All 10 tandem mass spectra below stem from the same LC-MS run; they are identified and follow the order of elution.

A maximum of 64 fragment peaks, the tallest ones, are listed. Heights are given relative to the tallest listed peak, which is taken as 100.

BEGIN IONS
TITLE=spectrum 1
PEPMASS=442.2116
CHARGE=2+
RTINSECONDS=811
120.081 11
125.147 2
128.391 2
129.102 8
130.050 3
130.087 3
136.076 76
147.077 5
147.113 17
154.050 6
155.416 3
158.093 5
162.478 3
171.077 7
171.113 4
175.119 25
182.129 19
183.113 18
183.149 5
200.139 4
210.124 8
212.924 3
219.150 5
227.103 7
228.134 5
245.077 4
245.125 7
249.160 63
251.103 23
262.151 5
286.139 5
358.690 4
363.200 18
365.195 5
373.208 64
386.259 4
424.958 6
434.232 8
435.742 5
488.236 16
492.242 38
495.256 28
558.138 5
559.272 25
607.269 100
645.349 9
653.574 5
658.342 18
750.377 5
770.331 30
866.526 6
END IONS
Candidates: {"LYDETSR": "99%"}
Monoisotopic mass: 882.4083 Da; Explained intensity: 49%; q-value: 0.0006; Observed mass: 882.409 Da
Assignments:
136.076: Imm-Y
158.093: y1-NH3+
175.119: y1+
245.077: internal-DE
245.125: y2-NH3+
249.160: a2+
262.151: y2+
363.200: y3+
492.242: y4+
607.269: y5+
770.331: y6+

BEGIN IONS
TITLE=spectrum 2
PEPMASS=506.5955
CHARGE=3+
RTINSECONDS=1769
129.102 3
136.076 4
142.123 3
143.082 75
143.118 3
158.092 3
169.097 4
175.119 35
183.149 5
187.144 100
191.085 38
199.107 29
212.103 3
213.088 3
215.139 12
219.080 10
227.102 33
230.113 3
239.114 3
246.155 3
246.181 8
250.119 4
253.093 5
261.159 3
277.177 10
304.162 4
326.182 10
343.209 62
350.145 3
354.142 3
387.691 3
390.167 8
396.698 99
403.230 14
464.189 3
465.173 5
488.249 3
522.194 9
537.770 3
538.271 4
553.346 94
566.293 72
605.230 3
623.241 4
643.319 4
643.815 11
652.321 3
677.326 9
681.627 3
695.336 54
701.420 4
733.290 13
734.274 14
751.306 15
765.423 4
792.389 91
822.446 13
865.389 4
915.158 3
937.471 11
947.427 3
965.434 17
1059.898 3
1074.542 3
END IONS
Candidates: {"TLQTHDGPDPLPAR": "99%"}
Monoisotopic mass: 1516.7634 Da; Explained intensity: 37%; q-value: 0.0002; Observed mass: 1516.765 Da
Assignments:
158.092: y1-NH3+
175.119: y1+
187.144: a2+
215.139: b2+
246.155: y2+
277.177: y5++
326.182: y3-NH3+
343.209: y3+
354.142: internal-THD
537.770: y10++
538.271: y10++ iso1
553.346: y5+
643.319: y12-H2O++
643.815: y12-NH3++
652.321: y12++
765.423: y7+
822.446: y8+
937.471: y9+
947.427: b9-H2O+
965.434: b9+
1074.542: y10+

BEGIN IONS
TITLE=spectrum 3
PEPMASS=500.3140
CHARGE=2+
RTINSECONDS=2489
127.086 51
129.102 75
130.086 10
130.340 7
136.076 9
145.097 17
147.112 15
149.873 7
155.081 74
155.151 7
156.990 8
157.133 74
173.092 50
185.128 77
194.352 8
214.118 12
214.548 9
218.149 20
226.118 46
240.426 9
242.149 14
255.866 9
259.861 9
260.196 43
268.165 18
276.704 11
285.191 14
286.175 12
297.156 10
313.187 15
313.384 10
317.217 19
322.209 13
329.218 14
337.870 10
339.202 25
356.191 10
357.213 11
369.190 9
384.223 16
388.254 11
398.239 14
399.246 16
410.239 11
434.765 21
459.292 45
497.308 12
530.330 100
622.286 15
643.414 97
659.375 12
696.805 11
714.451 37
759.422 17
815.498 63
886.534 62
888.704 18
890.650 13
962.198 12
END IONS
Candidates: {"IATALAAAVAK": "99%"}
Monoisotopic mass: 998.6124 Da; Explained intensity: 69%; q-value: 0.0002; Observed mass: 998.613 Da
Assignments:
129.102: y1-H2O+
130.086: y1-NH3+
145.097: internal-AT-CO
147.112: y1+
155.081: internal-AT-H2O
157.133: a2+
173.092: internal-AT
185.128: b2+
214.118: internal-AAA
218.149: y2+
242.149: internal-AAV
268.165: b3-H2O+
286.175: b3+
313.187: internal-AAAV
317.217: y3+
322.209: y7++
329.218: a4+
339.202: b4-H2O+
357.213: b4+
388.254: y4+
399.246: y9-H2O++
434.765: y10-H2O++
459.292: y5+
530.330: y6+
643.414: y7+
714.451: y8+
815.498: y9+
886.534: y10+

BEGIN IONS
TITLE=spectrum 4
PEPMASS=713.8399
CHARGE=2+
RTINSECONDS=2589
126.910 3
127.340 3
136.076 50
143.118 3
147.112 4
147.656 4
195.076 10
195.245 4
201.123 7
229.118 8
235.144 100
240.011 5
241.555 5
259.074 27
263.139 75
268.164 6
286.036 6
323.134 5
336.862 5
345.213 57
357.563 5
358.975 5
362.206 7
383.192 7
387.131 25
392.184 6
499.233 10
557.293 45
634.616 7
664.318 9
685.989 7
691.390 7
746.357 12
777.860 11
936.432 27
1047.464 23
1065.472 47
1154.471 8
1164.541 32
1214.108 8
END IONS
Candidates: {"VYVESYEPDPTK": "99%"}
Monoisotopic mass: 1425.6664 Da; Explained intensity: 71%; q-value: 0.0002; Observed mass: 1425.665 Da
Assignments:
136.076: Imm-Y
147.112: y1+
201.123: internal-VE-CO
229.118: internal-VE
235.144: a2+
263.139: b2+
345.213: y3+
362.206: b3+
392.184: internal-YVE
557.293: y5+
936.432: y8+
1047.464: y9-H2O+
1065.472: y9+
1164.541: y10+

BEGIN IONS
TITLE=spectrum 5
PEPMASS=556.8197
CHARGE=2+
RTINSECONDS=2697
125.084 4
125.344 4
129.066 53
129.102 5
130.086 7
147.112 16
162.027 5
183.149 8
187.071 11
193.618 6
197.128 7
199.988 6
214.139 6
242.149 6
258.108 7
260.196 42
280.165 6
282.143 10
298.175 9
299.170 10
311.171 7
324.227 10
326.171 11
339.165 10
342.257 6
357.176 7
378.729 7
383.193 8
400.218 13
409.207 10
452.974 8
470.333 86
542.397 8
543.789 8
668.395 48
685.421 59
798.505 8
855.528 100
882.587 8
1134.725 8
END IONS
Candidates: {"GAEGLQSPILK": "99%"}
Monoisotopic mass: 1111.6237 Da; Explained intensity: 73%; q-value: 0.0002; Observed mass: 1111.625 Da
Assignments:
129.066: b2+
129.102: y1-H2O+
130.086: y1-NH3+
147.112: y1+
187.071: internal-EG
242.149: internal-LQ
258.108: b3+
260.196: y2+
280.165: internal-SPI-H2O
298.175: internal-SPI
299.170: internal-GLQ
324.227: internal-PIL
470.333: y4+
668.395: y6-NH3+
685.421: y6+
798.505: y7+
855.528: y8+

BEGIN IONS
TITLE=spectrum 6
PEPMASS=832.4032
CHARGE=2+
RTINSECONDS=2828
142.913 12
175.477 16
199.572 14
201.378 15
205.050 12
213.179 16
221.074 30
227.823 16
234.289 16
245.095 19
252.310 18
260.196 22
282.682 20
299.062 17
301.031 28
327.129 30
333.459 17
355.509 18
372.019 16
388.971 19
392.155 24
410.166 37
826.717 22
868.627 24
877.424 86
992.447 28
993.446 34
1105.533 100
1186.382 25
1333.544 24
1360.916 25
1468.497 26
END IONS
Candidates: {"ENTTIIDGAGSETDIK": "90%"}
Monoisotopic mass: 1662.7948 Da; Explained intensity: 36%; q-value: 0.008; Observed mass: 1662.792 Da
Assignments:
260.196: y2+
327.129: b3-H2O+
877.424: y9+
992.447: y10+
993.446: y10+ iso1
1105.533: y11+

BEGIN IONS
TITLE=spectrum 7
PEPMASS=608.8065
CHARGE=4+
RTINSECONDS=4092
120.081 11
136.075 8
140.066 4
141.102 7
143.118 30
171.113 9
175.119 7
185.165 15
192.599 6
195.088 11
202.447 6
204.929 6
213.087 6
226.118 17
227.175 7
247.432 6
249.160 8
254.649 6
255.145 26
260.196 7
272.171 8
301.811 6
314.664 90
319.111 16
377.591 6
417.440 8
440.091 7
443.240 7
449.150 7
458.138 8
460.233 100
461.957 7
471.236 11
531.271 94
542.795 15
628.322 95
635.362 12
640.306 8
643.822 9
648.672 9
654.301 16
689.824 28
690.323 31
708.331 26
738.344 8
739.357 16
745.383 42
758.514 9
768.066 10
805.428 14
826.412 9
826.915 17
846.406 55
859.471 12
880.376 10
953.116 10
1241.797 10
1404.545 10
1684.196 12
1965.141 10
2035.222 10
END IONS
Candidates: {"YIGHIDIQDDHAVVDLPAGMPR": "90%"}
Monoisotopic mass: 2431.1954 Da; Explained intensity: 62%; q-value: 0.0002; Observed mass: 2431.197 Da
Assignments:
136.075: Imm-Y
143.118: internal-IG-CO
171.113: internal-IG
175.119: y1+
195.088: internal-GH
226.118: internal-PAG
249.160: a2+
255.145: y2-NH3+
272.171: y2+
314.664: y6++
443.240: a4+
460.233: y4+
471.236: b4+
531.271: y5+
628.322: y6+
654.301: b11++
689.824: b12++
690.323: b12++ iso1
738.344: y14-NH3++
739.357: b13++
846.406: b15++

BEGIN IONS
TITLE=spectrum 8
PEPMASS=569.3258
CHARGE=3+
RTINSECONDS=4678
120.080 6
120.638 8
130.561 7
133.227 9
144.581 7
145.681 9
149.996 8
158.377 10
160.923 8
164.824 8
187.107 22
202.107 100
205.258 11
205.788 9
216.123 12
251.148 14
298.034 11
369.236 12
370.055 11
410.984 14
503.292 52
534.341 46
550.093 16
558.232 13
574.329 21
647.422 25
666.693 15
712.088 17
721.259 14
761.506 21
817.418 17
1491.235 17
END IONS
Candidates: {"HIIAVLLENEAGALSR": "90%"}
Monoisotopic mass: 1704.9523 Da; Explained intensity: 31%; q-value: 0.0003; Observed mass: 1704.956 Da
Assignments:
251.148: b2+
503.292: y5+
534.341: b5+
574.329: y6+
647.422: b6+
817.418: y8+

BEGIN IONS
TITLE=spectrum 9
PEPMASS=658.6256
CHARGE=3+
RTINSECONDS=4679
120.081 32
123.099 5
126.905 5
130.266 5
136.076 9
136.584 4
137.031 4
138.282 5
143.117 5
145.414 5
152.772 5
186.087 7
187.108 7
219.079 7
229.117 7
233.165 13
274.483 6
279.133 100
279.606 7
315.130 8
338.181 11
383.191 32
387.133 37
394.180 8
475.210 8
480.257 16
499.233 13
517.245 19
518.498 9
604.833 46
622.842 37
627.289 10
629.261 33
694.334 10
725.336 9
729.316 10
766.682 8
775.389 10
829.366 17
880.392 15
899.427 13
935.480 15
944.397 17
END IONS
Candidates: {"QM[+15.9949]QIPGLDMDAMM[+15.9949]AAYR": "85%", "QM[+15.9949]QIPGLDMDAM[+15.9949]MAAYR": "5%"}
The fragments leave the site open.
Monoisotopic mass: 1972.8515 Da; Explained intensity: 40%; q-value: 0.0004; Observed mass: 1972.855 Da
Assignments under the best match:
136.076: Imm-Y
338.181: y2+
383.191: internal-PGLD
387.133: b3-NH3+
480.257: y4+
499.233: b4-H2O+
517.245: b4+
627.289: y5+
629.261: internal-PGLDMD
694.334: y6-CH4SO+
729.316: y13++
829.366: y7+
880.392: y8-CH4SO+
899.427: b8+
944.397: y8+

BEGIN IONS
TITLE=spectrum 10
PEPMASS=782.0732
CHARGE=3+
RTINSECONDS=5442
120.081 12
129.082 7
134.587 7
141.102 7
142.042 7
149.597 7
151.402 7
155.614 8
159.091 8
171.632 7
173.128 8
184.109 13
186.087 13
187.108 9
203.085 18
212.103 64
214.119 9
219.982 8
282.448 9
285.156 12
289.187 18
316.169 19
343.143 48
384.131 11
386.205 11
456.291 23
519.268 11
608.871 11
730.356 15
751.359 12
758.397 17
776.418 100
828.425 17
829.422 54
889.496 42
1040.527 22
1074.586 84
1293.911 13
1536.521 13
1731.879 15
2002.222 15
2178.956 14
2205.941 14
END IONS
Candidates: {"MAIVNSNVPNMVGQISTDLAAAK": "90%"}
Monoisotopic mass: 2343.1927 Da; Explained intensity: 67%; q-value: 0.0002; Observed mass: 2343.198 Da
Assignments:
184.109: internal-PN-CO
186.087: internal-GQ
203.085: b2+
212.103: internal-PN
214.119: internal-VN
285.156: internal-VGQ
289.187: y3+
316.169: b3+
343.143: internal-PNM
386.205: internal-GQIS
730.356: b7+
758.397: y15++
776.418: y8+
829.422: b8+
889.496: y9+
1040.527: b10+
1074.586: y11+

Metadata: Sampled organism(s): Candidatus Thiodictyon syntrophicum str. Cad16. Experimental condition: strain: Cad16T; genome: GCA_002813775.1; material: cells from in situ dialysis bag culture; medium: autotrophic Pfennig's medium II; setting: Lake Cadagno chemocline, in situ. The sample was digested using trypsin. Tandem mass spectra were obtained on Q Exactive by means of HCD fragmentation.